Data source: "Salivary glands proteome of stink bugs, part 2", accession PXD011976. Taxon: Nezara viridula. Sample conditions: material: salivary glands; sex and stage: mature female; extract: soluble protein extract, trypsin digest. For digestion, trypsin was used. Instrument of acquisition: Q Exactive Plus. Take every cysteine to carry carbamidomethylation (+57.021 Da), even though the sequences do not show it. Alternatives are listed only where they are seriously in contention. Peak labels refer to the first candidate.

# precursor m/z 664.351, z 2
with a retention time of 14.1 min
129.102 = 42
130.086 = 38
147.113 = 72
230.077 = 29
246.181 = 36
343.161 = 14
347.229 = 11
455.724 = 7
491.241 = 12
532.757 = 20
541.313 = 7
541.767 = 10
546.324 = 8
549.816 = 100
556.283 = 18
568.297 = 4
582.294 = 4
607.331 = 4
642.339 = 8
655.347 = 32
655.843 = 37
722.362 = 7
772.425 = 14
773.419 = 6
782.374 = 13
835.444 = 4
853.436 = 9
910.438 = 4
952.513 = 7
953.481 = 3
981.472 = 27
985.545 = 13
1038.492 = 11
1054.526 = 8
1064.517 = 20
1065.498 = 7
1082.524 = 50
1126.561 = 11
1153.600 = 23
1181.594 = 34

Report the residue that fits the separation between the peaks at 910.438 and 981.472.
Observed difference: 71.034. Matching residue: alanine (A). Residue mass: 71.037.

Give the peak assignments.
  129.10 y1-H2O
  130.09 y1-NH3
  147.11 y1
  230.08 b2
  246.18 y2
  343.16 b3
  347.23 y3
  455.72 b9(2+)
  491.24 b10(2+)
  532.76 b11-H2O(2+)
  541.77 b11(2+)
  546.32 y6
  549.82 y11(2+)
  556.28 b5
  582.29 b12-H2O(2+)
  607.33 y12(2+)
  655.35 precursor-H2O(2+)
  655.84 precursor-NH3(2+)
  772.43 y8
  782.37 b7
  910.44 b9
  953.48 a10
  981.47 b10
  985.55 y10
  1054.53 a11
  1064.52 b11-H2O
  1065.50 b11-NH3
  1082.52 b11
  1153.60 a12
  1181.59 b12

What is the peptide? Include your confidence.
NDIGRPEAGATVK
Match probability: 99%
Alternatives: none in contention

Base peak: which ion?
It is y11(2+) at m/z 549.816: the last 11 residues (IGRPEAGATVK), charge 2+.

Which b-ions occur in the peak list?
b2, b3, b5, b7, b9, b10, b11 and b12.

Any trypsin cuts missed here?
None.

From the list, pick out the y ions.
y1, y2, y3, y6, y8, y10, y11 and y12.